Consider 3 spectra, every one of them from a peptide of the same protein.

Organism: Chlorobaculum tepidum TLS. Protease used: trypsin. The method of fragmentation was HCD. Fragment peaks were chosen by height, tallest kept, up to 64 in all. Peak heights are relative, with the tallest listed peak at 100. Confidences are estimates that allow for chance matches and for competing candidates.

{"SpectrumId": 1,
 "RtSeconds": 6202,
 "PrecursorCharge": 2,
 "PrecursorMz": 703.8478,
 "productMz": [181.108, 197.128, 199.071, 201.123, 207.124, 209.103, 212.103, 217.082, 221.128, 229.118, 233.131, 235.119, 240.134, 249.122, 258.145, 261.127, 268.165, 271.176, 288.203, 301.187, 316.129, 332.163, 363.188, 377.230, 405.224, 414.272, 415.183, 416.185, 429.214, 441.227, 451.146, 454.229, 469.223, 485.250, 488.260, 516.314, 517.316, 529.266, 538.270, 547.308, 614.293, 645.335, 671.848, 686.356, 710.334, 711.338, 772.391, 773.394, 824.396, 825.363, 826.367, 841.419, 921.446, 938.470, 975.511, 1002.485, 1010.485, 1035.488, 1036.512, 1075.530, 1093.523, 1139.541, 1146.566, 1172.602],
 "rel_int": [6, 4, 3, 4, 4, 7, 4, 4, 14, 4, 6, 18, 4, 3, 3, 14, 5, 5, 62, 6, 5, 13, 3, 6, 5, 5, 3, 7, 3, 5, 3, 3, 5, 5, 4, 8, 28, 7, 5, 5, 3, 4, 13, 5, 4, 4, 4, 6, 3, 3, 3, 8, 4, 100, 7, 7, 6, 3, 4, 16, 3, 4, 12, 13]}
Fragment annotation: 485.250 (y3 +YFR); 614.293 (y4 +E); 841.419 (y6 +NL); 938.470 (y7 +P); 1075.530 (y8 +H); 538.270 (y8^2+); 1146.566 (y9 +A); 261.127 (b2 +M(ox)L); 332.163 (b3 +A); 469.223 (b4 +H); 824.396 (y6-NH3); 921.446 (y7-NH3); 529.266 (y8-H2O^2+); 197.128 (b2-CH4SO); 268.165 (b3-CH4SO); 405.224 (b4-CH4SO); 233.131 (a2); 441.227 (a4); 671.848 (p-CH4SO^2+); 454.229 (internal-PNLE)
Best hit: M(ox)LAHPNLEYFR (99%)

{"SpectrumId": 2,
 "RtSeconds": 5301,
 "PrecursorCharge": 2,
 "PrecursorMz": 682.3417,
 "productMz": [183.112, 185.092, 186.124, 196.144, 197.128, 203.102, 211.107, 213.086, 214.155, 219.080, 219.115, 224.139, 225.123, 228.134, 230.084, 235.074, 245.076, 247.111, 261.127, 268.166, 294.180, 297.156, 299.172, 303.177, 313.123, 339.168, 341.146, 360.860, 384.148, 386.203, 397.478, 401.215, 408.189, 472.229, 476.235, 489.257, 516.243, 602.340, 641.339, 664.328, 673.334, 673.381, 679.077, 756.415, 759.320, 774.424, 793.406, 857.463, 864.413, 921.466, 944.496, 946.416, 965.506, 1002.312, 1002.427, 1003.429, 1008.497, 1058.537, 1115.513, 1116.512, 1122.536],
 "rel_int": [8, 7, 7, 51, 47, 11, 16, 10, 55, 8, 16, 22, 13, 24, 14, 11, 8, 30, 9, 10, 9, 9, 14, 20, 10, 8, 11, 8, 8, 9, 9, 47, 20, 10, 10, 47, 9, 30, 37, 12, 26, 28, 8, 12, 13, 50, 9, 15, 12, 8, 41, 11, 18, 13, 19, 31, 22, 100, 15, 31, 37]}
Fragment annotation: 303.177 (y2 +QR); 489.257 (y3 +W); 602.340 (y4 +L); 673.381 (y5 +A); 774.424 (y6 +T); 921.466 (y7 +M(ox)); 1008.497 (y8 +S); 1122.536 (y9 +N); 472.229 (y3-NH3); 756.415 (y6-H2O); 857.463 (y7-CH4SO); 944.496 (y8-CH4SO); 1058.537 (y9-CH4SO); 224.139 (b2-H2O); 225.123 (b2-NH3); 339.168 (b3-NH3); 214.155 (a2); 673.334 (p-H2O^2+)
Best hit: QINSM(ox)TALWQR (99%)

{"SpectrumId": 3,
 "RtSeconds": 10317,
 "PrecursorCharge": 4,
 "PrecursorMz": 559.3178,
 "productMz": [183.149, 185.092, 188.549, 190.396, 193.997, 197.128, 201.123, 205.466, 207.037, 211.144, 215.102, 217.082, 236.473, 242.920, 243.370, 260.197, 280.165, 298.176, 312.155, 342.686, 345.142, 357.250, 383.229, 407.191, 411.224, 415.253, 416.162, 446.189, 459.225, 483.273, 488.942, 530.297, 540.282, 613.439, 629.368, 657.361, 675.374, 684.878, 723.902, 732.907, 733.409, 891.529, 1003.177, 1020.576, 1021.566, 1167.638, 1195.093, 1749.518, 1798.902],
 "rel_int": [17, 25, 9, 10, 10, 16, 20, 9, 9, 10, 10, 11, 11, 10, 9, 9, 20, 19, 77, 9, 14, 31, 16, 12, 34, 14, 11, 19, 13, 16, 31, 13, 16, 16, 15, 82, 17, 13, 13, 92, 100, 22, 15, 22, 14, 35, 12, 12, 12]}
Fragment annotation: 260.197 (y2 +LK); 357.250 (y3 +P); 613.439 (y5 +KK); 891.529 (y7 +YD); 1020.576 (y8 +E); 1167.638 (y9 +F); 732.907 (y12^2+ +PSI); 488.942 (y12^3+); 197.128 (b2 +PV); 312.155 (b3 +D); 411.224 (b4 +V); 657.361 (b6 +FV); 675.374 (y11-H2O^2+); 723.902 (y12-H2O^2+); 540.282 (b5-H2O); 383.229 (a4); 629.368 (a6); 183.149 (internal-IP-CO); 185.092 (internal-PS); 201.123 (internal-SI); 211.144 (internal-IP); 215.102 (internal-VD); 280.165 (internal-IPS-H2O); 298.176 (internal-IPS); 407.191 (internal-YDK); 733.409 (y12^2+ 13C)
Best hit: PVDVFVIPSIFEYDKKPLK (99%)

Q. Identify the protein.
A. Chaperone protein HtpG (htpG, Q8KE61).

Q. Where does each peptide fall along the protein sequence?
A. QINSMTALWQR (222-232), MLAHPNLEYFR (439-449), PVDVFVIPSIFEYDKKPLK (461-479).

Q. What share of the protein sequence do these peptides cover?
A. A total of 41 of 629 residues (7%).